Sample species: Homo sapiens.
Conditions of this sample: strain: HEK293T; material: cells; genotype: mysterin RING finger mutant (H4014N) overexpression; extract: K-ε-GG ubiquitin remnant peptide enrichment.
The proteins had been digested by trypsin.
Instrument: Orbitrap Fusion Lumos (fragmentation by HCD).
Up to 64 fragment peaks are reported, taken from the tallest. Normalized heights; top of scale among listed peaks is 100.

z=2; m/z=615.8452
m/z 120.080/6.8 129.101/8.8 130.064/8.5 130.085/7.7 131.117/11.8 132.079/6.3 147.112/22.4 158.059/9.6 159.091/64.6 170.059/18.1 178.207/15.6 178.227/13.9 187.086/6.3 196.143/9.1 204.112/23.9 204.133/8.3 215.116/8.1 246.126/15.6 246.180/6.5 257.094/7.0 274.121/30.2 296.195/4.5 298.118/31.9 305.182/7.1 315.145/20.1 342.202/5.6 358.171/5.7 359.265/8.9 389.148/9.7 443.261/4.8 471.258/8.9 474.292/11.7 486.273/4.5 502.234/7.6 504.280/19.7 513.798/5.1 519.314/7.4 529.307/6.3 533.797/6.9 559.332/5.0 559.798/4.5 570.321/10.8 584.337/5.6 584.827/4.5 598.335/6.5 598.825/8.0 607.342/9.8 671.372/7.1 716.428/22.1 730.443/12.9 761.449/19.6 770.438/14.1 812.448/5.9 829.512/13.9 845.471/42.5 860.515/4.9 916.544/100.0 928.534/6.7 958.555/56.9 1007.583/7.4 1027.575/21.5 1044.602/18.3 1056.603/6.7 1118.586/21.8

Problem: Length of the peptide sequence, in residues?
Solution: Residue count: 9.

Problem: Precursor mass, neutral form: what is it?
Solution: 1229.676 Da, from (m/z − 1.00728) × 2.

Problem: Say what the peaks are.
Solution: y1 +K at 147.112; y2 +V at 246.180; y3 +L at 359.265; y4 +D at 474.292; y5 +K(gg) at 716.428; y6 +L at 829.512; y7 +S at 916.544; y8 +Q at 1044.602; b2 +WQ at 315.145; y1-H2O at 129.101; y1-NH3 at 130.085; y8-NH3 at 1027.575; y8-H2O++ at 513.798; b2-NH3 at 298.118; int(K(gg)D) at 358.171; int(SLK(gg)) at 443.261; int(LK(gg)D) at 471.258; int(K(gg)DLV) at 570.321; int(LK(gg)DL) at 584.337; immonium W at 159.091

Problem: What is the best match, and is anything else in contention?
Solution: WQSLK(gg)DLVK 99%

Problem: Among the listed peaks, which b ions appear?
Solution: b2.

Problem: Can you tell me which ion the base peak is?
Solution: The ion y7 accounts for m/z 916.544: the last 7 residues (SLKDLVK), charge 1+.